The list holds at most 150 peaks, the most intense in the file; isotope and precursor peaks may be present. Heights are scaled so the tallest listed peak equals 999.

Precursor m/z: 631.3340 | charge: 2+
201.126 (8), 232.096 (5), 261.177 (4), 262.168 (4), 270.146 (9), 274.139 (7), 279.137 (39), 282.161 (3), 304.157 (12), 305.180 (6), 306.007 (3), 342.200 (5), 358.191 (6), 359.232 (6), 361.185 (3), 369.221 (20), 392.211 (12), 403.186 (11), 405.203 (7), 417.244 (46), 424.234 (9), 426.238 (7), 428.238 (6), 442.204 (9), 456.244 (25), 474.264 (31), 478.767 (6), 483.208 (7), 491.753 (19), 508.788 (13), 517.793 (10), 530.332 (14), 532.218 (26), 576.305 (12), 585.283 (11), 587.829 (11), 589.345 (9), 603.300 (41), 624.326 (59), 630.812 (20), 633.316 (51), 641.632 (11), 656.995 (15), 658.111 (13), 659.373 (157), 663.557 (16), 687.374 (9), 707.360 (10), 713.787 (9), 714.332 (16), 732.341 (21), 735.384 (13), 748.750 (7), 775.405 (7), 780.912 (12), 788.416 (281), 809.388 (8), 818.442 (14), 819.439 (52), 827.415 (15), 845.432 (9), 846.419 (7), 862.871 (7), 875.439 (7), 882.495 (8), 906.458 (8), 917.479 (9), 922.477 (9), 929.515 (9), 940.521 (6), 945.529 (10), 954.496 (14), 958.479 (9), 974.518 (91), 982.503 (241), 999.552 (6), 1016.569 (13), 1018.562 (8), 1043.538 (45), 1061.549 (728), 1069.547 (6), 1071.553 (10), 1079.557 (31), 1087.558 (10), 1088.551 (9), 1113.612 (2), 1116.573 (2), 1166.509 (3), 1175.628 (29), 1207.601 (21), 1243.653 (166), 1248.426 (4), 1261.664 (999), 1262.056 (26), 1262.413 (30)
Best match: SISK(cm)EEILER
Chance of being right: 75%
Measured neutral mass: 1260.653 Da
Fragment assignments: b2 = 201.126, b3-18 = 270.146, int. SK(cm) = 274.139, y2 = 304.157, int. SK(cm)E = 403.186, y3 = 417.244, b4-18 = 456.244, y4 = 530.332, b5-18 = 585.283, y9(2+) = 587.829, b5 = 603.300, y5 = 659.373, b6-18 = 714.332, b6 = 732.341, y6 = 788.416, b7-18 = 827.415, b7 = 845.432, y7 = 974.518, y8-18 = 1043.538, y8 = 1061.549, b9-18 = 1069.547, b9 = 1087.558, parent = 1261.664

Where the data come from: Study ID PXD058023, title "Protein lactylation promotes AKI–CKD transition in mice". Organism of origin: Mus musculus. Sample details: material: kidney. Protease: trypsin. Run on timsTOF Pro. Fragment peaks have been charge-reduced to 1+ wherever their charge could be determined.